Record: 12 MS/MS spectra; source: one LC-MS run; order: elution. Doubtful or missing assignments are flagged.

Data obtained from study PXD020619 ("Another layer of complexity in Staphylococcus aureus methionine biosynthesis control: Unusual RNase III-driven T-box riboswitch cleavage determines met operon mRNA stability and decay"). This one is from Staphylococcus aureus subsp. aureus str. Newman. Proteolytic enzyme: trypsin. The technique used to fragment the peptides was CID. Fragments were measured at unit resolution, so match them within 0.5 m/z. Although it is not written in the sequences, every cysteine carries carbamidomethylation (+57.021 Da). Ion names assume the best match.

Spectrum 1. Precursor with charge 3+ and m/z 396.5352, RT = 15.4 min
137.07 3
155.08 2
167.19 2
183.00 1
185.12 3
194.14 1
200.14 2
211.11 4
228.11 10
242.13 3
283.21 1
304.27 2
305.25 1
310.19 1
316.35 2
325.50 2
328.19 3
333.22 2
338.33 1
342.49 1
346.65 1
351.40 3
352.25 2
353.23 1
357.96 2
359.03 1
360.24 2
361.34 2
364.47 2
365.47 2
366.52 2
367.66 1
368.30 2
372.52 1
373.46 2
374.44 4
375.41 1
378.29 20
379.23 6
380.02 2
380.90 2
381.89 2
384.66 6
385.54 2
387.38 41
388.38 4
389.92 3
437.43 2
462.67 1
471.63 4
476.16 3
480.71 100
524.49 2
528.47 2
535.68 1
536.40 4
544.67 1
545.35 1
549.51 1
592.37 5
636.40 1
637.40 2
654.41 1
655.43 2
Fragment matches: 524.49 is y5; 480.71 is y9²⁺; 228.11 is b2; 325.50 is b3
Proposed peptide: VQPSHDSPANK[Label:13C(6)15N(2)]
Match confidence: 0.99
Chemical formula: C43[13C]6H78N14[15N]2O18 | Mass error: +1.3 ppm | Neutral mass: 1186.584 Da

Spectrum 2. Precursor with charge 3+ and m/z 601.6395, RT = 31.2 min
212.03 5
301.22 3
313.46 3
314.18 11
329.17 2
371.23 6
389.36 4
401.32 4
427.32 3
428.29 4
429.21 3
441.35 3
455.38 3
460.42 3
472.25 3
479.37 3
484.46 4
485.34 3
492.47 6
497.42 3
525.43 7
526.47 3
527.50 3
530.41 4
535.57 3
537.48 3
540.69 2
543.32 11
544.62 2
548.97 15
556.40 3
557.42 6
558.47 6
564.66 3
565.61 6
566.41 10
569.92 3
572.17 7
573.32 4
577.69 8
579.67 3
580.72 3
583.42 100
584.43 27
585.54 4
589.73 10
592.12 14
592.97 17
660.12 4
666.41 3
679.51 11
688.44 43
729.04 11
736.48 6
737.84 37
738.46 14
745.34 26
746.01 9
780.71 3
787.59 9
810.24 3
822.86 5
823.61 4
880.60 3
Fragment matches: 314.18 is y2; 688.44 is y12²⁺; 737.84 is y13²⁺; 787.59 is y14²⁺; 548.97 is y15³⁺; 329.17 is b4; 428.29 is b5; 745.34 is b15²⁺; 592.97 is b12-H2O²⁺; 729.04 is y13-H2O²⁺ or y6
Proposed peptide: ASAVVGTHTHIQTADER[Label:13C(6)15N(4)]
Match confidence: 0.99
Chemical formula: C68[13C]6H121N21[15N]4O27 | Mass error: +1.1 ppm | Neutral mass: 1801.897 Da

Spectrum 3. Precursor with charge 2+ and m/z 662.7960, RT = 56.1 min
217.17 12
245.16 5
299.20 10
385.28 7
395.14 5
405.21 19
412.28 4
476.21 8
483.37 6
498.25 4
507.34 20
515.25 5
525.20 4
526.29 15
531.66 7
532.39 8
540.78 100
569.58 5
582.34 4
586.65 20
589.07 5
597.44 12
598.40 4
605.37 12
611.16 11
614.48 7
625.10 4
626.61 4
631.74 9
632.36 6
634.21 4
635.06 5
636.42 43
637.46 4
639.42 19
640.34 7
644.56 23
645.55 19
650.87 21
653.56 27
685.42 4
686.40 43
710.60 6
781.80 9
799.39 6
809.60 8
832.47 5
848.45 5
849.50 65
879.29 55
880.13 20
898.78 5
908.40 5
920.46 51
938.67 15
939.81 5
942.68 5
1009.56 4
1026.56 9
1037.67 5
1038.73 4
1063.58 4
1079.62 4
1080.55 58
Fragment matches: 299.20 is y2; 412.28 is y3; 526.29 is y4; 686.40 is y5; 849.50 is y6; 920.46 is y7; 1080.55 is y8; 540.78 is y8²⁺; 597.44 is y9²⁺; 245.16 is b2; 405.21 is b3; 476.21 is b4; 639.42 is b5; 799.39 is b6; 1026.56 is b8; 832.47 is y6-NH3; 1063.58 is y8-NH3; 217.17 is a2; 640.34 is b5 iso1
Proposed peptide: MICAYCNINR[Label:13C(6)15N(4)]
Match confidence: 0.99
Chemical formula: C47[13C]6H87N13[15N]4O16S3 | Mass error: +1.0 ppm | Neutral mass: 1323.577 Da

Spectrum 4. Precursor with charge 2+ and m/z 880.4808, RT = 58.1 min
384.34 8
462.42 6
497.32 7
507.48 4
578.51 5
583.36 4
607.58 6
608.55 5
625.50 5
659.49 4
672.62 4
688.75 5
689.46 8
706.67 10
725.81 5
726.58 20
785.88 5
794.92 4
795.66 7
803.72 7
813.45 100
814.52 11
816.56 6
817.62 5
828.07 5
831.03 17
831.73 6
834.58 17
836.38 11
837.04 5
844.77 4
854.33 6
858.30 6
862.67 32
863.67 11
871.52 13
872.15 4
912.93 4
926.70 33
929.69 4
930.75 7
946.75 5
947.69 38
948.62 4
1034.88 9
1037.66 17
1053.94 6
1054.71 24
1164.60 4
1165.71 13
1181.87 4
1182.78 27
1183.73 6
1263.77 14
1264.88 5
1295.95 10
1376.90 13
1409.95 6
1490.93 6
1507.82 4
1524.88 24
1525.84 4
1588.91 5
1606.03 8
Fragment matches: 384.34 is y3; 497.32 is y4; 625.50 is y5; 726.58 is y6; 813.45 is y7; 926.70 is y8; 1054.71 is y9; 1182.78 is y10; 1295.95 is y11; 1409.95 is y12; 1524.88 is y13; 831.03 is y14²⁺; 578.51 is b5; 706.67 is b6; 834.58 is b7; 947.69 is b8; 1034.88 is b9; 1263.77 is b11; 1376.90 is b12; 1490.93 is b13; 1606.03 is b14; 607.58 is y5-H2O; 795.66 is y7-H2O; 1037.66 is y9-NH3; 1164.60 is y10-H2O; 1165.71 is y10-NH3; 1507.82 is y13-NH3; 689.46 is b6-NH3; 816.56 is b7-H2O; 929.69 is b8-H2O; 930.75 is b8-NH3; 1588.91 is b14-NH3; 871.52 is prec-H2O²⁺; 814.52 is y7 iso1; 948.62 is b8 iso1; 1183.73 is y10 iso1; 1264.88 is b11 iso1; 1525.84 is y13 iso1
Proposed peptide: VK[Label:13C(6)15N(2)]DNLQQISTQINDK[Label:13C(6)15N(2)]
Match confidence: 0.99
Chemical formula: C61[13C]12H126N18[15N]4O27 | Mass error: +1.3 ppm | Neutral mass: 1758.947 Da

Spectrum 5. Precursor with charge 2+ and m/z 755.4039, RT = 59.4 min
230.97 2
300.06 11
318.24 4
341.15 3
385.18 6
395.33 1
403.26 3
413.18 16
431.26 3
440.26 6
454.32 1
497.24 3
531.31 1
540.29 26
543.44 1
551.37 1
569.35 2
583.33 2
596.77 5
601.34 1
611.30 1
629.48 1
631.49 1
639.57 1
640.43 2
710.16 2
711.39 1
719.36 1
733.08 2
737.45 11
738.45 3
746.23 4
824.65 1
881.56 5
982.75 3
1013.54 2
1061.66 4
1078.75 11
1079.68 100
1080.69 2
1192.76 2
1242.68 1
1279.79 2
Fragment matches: 497.24 is y4; 881.56 is y8; 982.75 is y9; 1079.68 is y10; 540.29 is y10²⁺; 596.77 is y11²⁺; 1279.79 is y12; 318.24 is b3; 431.26 is b4; 1013.54 is b10; 1242.68 is b12; 1061.66 is y10-H2O; 300.06 is b3-H2O; 413.18 is b4-H2O; 403.26 is a4; 1080.69 is y10 iso1
Proposed peptide: TESIPTGNNVTQLK[Label:13C(6)15N(2)]
Match confidence: 0.99
Chemical formula: C57[13C]6H108N16[15N]2O24 | Mass error: +0.4 ppm | Neutral mass: 1508.793 Da

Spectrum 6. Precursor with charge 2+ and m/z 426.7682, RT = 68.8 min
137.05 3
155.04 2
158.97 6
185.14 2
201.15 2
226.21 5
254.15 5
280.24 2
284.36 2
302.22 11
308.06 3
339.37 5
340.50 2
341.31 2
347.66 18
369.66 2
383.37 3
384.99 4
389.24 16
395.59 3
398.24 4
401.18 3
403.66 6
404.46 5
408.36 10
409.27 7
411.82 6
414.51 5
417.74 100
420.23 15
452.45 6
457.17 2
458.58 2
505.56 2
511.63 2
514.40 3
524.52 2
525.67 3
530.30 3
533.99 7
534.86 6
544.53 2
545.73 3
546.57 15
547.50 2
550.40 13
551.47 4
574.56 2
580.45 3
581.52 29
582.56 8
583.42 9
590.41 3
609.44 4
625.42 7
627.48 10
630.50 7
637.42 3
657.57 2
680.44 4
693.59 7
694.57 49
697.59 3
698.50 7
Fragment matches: 226.21 is y2; 339.37 is y3; 452.45 is y4; 581.52 is y5; 694.57 is y6; 514.40 is b5; 627.48 is b6; 698.50 is b7; 254.15 is b3-H2O; 383.37 is b4-H2O; 609.44 is b6-H2O; 680.44 is b7-H2O; 417.74 is prec-H2O²⁺; 582.56 is y5 iso1
Proposed peptide: GTLELLAK[Label:13C(6)15N(2)]
Match confidence: 0.99
Chemical formula: C32[13C]6H69N7[15N]2O12 | Mass error: +1.3 ppm | Neutral mass: 851.522 Da

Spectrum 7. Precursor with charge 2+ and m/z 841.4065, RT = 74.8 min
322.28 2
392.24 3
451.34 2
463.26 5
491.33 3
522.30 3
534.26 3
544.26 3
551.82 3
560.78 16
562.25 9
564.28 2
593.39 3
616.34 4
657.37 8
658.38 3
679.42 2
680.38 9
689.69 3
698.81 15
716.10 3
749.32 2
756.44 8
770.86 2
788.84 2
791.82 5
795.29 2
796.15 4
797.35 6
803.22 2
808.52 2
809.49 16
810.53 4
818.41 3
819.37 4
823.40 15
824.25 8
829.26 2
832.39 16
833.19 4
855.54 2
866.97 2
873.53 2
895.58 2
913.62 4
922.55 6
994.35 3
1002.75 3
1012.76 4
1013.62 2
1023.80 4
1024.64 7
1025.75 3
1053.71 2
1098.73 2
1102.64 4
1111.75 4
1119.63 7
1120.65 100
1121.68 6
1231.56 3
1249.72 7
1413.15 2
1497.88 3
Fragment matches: 322.28 is y2; 451.34 is y3; 522.30 is y4; 593.39 is y5; 680.38 is y6; 809.49 is y7; 922.55 is y8; 1120.65 is y10; 560.78 is y10²⁺; 1249.72 is y11; 698.81 is y12²⁺; 756.44 is y13²⁺; 562.25 is b5; 873.53 is b8; 1231.56 is b12; 1497.88 is b14; 1102.64 is y10-H2O; 544.26 is b5-H2O; 855.54 is b8-H2O; 534.26 is a5; 832.39 is prec-H2O²⁺; 810.53 is y7 iso1; 1121.68 is y10 iso1
Proposed peptide: VADFEPTIESAAEHR[Label:13C(6)15N(4)]
Match confidence: 0.99
Chemical formula: C66[13C]6H110N16[15N]4O26 | Mass error: +0.1 ppm | Neutral mass: 1680.798 Da

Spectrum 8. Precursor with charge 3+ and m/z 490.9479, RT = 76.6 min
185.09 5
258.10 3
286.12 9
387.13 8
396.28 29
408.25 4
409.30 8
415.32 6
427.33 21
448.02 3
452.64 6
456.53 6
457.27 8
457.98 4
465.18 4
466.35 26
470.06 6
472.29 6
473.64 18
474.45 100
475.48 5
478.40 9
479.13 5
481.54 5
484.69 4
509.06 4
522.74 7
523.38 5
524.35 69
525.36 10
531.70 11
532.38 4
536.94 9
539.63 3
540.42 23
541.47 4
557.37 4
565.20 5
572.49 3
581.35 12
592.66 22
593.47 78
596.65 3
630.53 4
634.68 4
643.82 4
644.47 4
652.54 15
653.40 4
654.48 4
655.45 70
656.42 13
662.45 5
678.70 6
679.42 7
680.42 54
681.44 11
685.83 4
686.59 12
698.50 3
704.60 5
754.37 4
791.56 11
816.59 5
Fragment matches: 427.33 is y3; 540.42 is y4; 655.45 is y5; 791.56 is y6; 396.28 is y6²⁺; 474.45 is y8²⁺; 531.70 is y9²⁺; 524.35 is b4; 581.35 is b5; 680.42 is b6; 816.59 is b7; 466.35 is b8²⁺; 662.45 is b6-H2O; 525.36 is b4 iso1; 541.47 is y4 iso1; 656.42 is y5 iso1; 681.44 is b6 iso1
Proposed peptide: R[Label:13C(6)15N(4)]IEDGVK[Label:13C(6)15N(2)]DILER[Label:13C(6)15N(4)]
Match confidence: 0.99
Chemical formula: C43[13C]18H107N9[15N]10O21 | Mass error: +1.5 ppm | Neutral mass: 1469.822 Da

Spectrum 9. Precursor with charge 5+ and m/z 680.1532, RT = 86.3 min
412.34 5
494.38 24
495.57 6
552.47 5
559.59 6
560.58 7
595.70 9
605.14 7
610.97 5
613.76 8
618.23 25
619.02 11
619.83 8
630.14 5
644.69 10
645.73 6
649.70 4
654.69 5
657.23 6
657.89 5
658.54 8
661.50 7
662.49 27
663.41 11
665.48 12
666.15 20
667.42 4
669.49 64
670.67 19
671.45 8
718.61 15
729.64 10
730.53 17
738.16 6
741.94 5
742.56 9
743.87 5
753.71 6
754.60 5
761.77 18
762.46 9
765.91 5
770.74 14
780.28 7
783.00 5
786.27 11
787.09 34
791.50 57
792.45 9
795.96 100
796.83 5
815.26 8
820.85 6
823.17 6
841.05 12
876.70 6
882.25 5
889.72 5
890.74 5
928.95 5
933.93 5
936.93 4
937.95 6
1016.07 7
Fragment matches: 718.61 is y12²⁺; 841.05 is y15²⁺; 730.53 is y20³⁺; 937.95 is b18²⁺
Proposed peptide: SETIR[Label:13C(6)15N(4)]PELSNASDK[Label:13C(6)15N(2)]VASASSLSQDEVK[Label:13C(6)15N(2)]ELNR[Label:13C(6)15N(4)]
Match confidence: 0.60
Neutral mass: 3395.730 Da

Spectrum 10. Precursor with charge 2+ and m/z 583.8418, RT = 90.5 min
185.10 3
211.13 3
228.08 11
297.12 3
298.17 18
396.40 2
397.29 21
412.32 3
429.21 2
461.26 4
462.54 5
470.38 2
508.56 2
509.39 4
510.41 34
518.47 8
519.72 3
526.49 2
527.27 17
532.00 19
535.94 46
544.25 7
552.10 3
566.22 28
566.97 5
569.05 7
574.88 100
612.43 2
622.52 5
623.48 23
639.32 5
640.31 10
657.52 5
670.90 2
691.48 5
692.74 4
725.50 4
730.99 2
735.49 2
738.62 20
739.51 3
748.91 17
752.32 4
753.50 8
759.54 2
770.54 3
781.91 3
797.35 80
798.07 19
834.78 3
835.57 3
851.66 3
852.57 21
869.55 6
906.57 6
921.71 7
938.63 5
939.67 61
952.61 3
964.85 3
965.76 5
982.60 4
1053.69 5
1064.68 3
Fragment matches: 185.10 is y1; 397.29 is y3; 510.41 is y4; 623.48 is y5; 738.62 is y6; 852.57 is y7; 939.67 is y8; 470.38 is y8²⁺; 1053.69 is y9; 228.08 is b2; 429.21 is b4; 544.25 is b5; 770.54 is b7; 869.55 is b8; 982.60 is b9; 835.57 is y7-NH3; 211.13 is b2-NH3; 297.12 is b3-H2O; 412.32 is b4-NH3; 527.27 is b5-NH3; 639.32 is b6-H2O; 640.31 is b6-NH3; 753.50 is b7-NH3; 298.17 is b3-NH3 or y2; 574.88 is prec-H2O²⁺; 739.51 is y6 iso1
Proposed peptide: LNSNDILVLR[Label:13C(6)15N(4)]
Match confidence: 0.99
Chemical formula: C44[13C]6H89N11[15N]4O16 | Mass error: -0.3 ppm | Neutral mass: 1165.669 Da

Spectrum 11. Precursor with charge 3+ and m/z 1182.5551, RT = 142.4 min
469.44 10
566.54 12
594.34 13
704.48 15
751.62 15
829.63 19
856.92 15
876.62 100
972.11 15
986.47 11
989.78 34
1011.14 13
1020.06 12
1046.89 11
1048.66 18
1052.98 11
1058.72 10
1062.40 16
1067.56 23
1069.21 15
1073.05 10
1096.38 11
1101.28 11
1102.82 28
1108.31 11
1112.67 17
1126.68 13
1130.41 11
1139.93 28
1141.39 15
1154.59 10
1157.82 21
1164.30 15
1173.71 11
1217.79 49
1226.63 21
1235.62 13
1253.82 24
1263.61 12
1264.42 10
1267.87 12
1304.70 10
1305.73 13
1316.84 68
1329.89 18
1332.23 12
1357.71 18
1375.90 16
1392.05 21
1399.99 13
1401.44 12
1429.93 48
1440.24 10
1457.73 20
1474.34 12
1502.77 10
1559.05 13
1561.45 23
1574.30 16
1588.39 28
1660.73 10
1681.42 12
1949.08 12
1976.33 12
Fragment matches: 1058.72 is y9; 1173.71 is y10; 1304.70 is y11; 1502.77 is b13; 1401.44 is b24²⁺; 1588.39 is b27²⁺; 1681.42 is b29²⁺; 1357.71 is y12-H2O; 1112.67 is b19-H2O²⁺; 1235.62 is b21-H2O²⁺; 1457.73 is y25²⁺ or b25²⁺
Proposed peptide: TETWNFINTGSK[Label:13C(6)15N(2)]DPYYNMAMDEALLNFVSR[Label:13C(6)15N(4)]
Match confidence: 0.75
Neutral mass: 3544.643 Da

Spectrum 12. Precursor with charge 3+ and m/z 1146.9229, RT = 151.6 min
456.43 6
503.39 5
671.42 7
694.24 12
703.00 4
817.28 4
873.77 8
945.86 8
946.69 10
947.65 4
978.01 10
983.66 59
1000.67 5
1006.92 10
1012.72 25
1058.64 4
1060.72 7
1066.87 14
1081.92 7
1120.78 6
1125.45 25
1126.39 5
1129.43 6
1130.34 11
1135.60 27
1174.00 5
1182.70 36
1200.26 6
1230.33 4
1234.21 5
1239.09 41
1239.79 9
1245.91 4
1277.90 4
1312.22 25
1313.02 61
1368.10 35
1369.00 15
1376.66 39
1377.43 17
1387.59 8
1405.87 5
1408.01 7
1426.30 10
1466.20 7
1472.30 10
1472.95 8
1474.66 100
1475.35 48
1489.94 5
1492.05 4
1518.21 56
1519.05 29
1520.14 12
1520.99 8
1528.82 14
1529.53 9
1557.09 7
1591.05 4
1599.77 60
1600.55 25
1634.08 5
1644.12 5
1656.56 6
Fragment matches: 503.39 is y9²⁺; 1120.78 is y10; 703.00 is y13²⁺; 873.77 is y16²⁺; 1125.45 is y20²⁺; 1239.09 is y22²⁺; 1312.22 is y23²⁺; 1376.66 is y24²⁺; 1474.66 is y26²⁺; 983.66 is y26³⁺; 1518.21 is y27²⁺; 1599.77 is y28²⁺; 1066.87 is y28³⁺; 1387.59 is y13-NH3; 671.42 is b6-NH3; 1058.64 is b9-H2O
Proposed peptide: QLYSPVQFINSTEWLIDQGVDHFIEIGPGK[Label:13C(6)15N(2)]
Match confidence: 0.90
Chemical formula: C153[13C]6H236N36[15N]2O47 | Mass error: +2.4 ppm | Neutral mass: 3437.747 Da